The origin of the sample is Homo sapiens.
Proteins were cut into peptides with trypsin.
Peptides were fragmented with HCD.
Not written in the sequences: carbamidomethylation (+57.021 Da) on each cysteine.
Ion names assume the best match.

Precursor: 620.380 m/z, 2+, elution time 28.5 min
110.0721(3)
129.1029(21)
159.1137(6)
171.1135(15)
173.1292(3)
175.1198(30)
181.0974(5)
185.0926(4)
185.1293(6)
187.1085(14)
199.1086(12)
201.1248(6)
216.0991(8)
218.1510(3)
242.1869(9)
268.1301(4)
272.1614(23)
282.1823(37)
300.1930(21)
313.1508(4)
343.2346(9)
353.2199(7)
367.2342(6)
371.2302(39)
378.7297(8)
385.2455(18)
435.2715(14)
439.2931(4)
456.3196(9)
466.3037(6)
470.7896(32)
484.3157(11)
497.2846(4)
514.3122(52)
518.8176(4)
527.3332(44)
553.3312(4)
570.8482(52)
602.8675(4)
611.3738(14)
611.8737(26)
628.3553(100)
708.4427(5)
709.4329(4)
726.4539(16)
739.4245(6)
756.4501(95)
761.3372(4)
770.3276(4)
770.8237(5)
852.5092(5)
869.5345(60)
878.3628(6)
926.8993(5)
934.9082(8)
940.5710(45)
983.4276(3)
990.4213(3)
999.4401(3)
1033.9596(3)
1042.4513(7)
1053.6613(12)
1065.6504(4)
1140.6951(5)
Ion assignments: 628.3553 = y5 | 756.4501 = y6 | 869.5345 = y7 | 570.8482 = y10²⁺ | 514.3122 = y4 | 940.5710 = y8 | 527.3332 = y9²⁺ | 371.2302 = b4 | 282.1823 = b3-H2O | 470.7896 = y8²⁺ | 175.1198 = y1 | 611.8737 = precursor-NH3²⁺ | 272.1614 = internal SLA | 300.1930 = b3 | 385.2455 = internal SLAL | 726.4539 = b7 | 187.1085 = b2 | 435.2715 = y7²⁺ | 611.3738 = precursor-H2O²⁺ | 1053.6613 = y9 | 484.3157 = b5 | 343.2346 = a4 | 456.3196 = a5 | 242.1869 = internal LK | 378.7297 = y6²⁺ | 353.2199 = b4-H2O | 466.3037 = b5-H2O | 201.1248 = internal SL | 185.1293 = internal LA | 159.1137 = a2 | 739.4245 = y6-NH3 | 708.4427 = b7-H2O | 1140.6951 = y10 | 852.5092 = y7-NH3 | 709.4329 = b7-NH3 | 497.2846 = y4-NH3 | 1065.6504 = b10 | 518.8176 = y9-NH3²⁺ | 173.1292 = internal SL-CO
Candidates, best first:
  VSLALKNPNKR (0.99)
Formula: C54H98N18O15 | Calculated monoisotopic mass: 1238.7459 Da | Intensity explained: 85% | Bonds covered: 8 of 10 | Protein match: Vacuolar protein sorting-associated protein 26B (VPS26B, Q4G0F5) | Precursor neutral mass: 1238.745 Da | Order not shown by the fragments: P8-K10